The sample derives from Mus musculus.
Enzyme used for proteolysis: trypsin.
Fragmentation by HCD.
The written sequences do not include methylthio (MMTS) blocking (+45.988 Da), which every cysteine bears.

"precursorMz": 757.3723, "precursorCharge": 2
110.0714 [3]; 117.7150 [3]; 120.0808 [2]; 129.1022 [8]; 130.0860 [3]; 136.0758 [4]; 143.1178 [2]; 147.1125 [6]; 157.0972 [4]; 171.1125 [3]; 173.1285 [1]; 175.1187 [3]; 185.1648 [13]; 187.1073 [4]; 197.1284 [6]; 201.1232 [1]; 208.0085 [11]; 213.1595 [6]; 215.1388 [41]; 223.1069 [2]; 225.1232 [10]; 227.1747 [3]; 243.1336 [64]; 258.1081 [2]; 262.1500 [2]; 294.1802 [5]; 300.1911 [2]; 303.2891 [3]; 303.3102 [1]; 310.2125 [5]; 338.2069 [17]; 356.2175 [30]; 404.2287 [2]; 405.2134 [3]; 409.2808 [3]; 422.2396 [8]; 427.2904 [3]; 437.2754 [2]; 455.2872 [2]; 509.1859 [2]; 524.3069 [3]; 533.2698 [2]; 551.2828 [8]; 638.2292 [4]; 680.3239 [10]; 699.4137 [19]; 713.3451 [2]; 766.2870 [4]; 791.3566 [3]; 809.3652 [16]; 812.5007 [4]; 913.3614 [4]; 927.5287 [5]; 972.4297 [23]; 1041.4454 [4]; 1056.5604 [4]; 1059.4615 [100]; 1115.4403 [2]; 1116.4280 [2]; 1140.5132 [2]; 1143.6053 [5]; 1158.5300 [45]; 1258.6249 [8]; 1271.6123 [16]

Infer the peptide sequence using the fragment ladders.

Since the precursor at m/z 757.3723 has charge 2+, its neutral mass is 1512.730 Da.

In the y series, reading runs from the C-terminus and begins at water plus a proton (19.018):
y1 147.1125: +128.0947 = K
y2 294.1802: +147.0677 = F
y3 422.2396: +128.0594 = Q
y4 551.2828: +129.0432 = E
y5 680.3239: +129.0411 = E
y6 809.3652: +129.0413 = E
y7 972.4297: +163.0645 = Y
y8 1059.4615: +87.0318 = S
y9 1158.5300: +99.0685 = V
y10 1271.6123: +113.0823 = L/I
Subtract the last y ion from the whole peptide (MH+): 242.13 = possibly E + L/I, or K + N

b series (read from the N-terminus; start 1.007, a proton):
b2 243.1336: +242.1263 = possibly E + L/I, or K + N
b3 356.2175: +113.0839 = L/I
b4 455.2872: +99.0697 = V

Reading, N- to C-terminus: {242.1263}LVSYEEEQFK (unresolved stretches are given as masses). L stands for leucine or isoleucine, which have the same mass.

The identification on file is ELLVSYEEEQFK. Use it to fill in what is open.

Gap 242.1263 -> EL (242.127)
Its calculated mass is 1512.735 Da, and the precursor gives 1512.730.

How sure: 99%
Peak annotations: 120.08: imm. F, 129.10: y1-H2O+, 130.09: y1-NH3+, 136.08: imm. Y, 147.11: y1+, 185.16: internal-LV-CO, 187.11: internal-VS, 213.16: internal-LV, 215.14: a2+, 225.12: b2-H2O+, 227.17: internal-LL, 243.13: b2+, 258.11: internal-EQ, 294.18: y2+, 300.19: internal-LVS, 338.21: b3-H2O+, 356.22: b3+, 404.23: y3-H2O+, 405.21: y3-NH3+, 422.24: y3+, 427.29: a4+, 437.28: b4-H2O+, 455.29: b4+, 509.19: internal-SYEE, 524.31: b5-H2O+, 533.27: y4-H2O+, 551.28: y4+, 680.32: y5+, 791.36: y6-H2O+, 809.37: y6+, 972.43: y7+, 1041.45: y8-H2O+, 1059.46: y8+, 1140.51: y9-H2O+, 1158.53: y9+, 1271.61: y10+